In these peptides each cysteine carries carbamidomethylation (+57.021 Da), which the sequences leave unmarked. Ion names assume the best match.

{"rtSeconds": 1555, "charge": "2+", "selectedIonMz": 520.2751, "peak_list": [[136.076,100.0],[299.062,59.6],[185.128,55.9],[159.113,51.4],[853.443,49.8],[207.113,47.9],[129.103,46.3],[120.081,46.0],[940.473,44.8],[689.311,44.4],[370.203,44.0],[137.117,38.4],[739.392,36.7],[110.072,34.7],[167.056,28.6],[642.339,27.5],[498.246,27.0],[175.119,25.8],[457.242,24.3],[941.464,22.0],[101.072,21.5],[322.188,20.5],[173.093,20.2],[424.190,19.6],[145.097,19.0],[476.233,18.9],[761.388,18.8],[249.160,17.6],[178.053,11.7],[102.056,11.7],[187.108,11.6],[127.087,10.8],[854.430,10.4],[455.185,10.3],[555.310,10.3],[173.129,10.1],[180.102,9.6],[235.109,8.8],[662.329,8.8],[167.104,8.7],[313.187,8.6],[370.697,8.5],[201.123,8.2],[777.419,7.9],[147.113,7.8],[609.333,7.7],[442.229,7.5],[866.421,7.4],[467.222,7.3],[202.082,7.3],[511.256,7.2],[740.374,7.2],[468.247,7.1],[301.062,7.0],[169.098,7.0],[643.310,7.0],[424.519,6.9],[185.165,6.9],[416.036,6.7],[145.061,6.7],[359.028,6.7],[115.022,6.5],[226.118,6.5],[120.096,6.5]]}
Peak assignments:
y1: 185.13
y2: 313.19
y3: 442.23
y4: 555.31
y5: 642.34
y6: 739.39
y6^2: 370.20
y8: 853.44
y9: 940.47
b2: 187.11
b2-H2O: 169.10
b3-H2O: 226.12
b6-H2O: 467.22
a2: 159.11
int(SGG): 202.08
imm Q: 101.07
imm E: 102.06
Assignment: VSGGPSLEQR[Label:13C(6)15N(4)]
Match confidence: 0.99
PTMs: a heavy SILAC label on R10 | Calculated monoisotopic mass: 1038.5333 Da | Precursor mass error: +2.2 ppm | Explained intensity: 31% | Bonds covered: 8 of 9 | Source protein: Eukaryotic translation initiation factor 3 subunit L (EIF3L, Q9Y262)

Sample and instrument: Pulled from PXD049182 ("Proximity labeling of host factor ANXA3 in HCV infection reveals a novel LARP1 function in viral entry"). Sample details: organism: Homo sapiens; hepatitis C virus; strain: Huh7.5; material: cell lysate streptavidin pull-down; extract: biotinylated proteins, streptavidin enrichment, in-gel trypsin digest. Cleaved with trypsin. Instrument = Q Exactive; fragmentation = HCD.